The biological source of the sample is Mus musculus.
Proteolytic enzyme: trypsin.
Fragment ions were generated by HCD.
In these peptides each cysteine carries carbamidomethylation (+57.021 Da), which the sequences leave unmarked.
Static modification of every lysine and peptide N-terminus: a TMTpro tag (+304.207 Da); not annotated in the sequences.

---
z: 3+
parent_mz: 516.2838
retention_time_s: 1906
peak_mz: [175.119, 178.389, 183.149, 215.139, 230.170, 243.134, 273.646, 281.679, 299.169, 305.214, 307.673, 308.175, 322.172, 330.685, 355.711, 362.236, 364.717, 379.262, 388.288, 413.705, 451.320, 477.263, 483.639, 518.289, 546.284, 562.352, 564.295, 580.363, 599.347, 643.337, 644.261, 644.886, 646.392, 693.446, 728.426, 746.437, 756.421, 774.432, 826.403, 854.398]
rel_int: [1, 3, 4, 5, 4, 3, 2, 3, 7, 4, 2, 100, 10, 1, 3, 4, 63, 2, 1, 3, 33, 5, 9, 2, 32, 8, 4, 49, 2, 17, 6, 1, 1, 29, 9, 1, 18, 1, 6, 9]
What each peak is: 580.363 (y2) | 451.320 (y1) | 546.284 (b3-H3PO4) | 693.446 (y3) | 756.421 (b5-H3PO4) | 643.337 (b4-H3PO4) | 854.398 (b5) | 562.352 (y2-H2O) | 826.403 (a5) | 644.261 (b3) | 477.263 (b2) | 215.139 (internal IE-CO) | 305.214 (intact tag) | 362.236 (b1) | 243.134 (internal IE) | 281.679 (y2-H2O²⁺)
Rank 1: GDS(ph)PIIEK - very strong
Molecular formula: C53[13C]14H114N11[15N]4O23P | Theoretical neutral mass: 1545.8301 Da | Error: -0.3 ppm | Backbone bonds with an ion: 6 of 7 | Species: Mus musculus | Observed mass: 1545.830 Da | Order taken from the database: P4-I5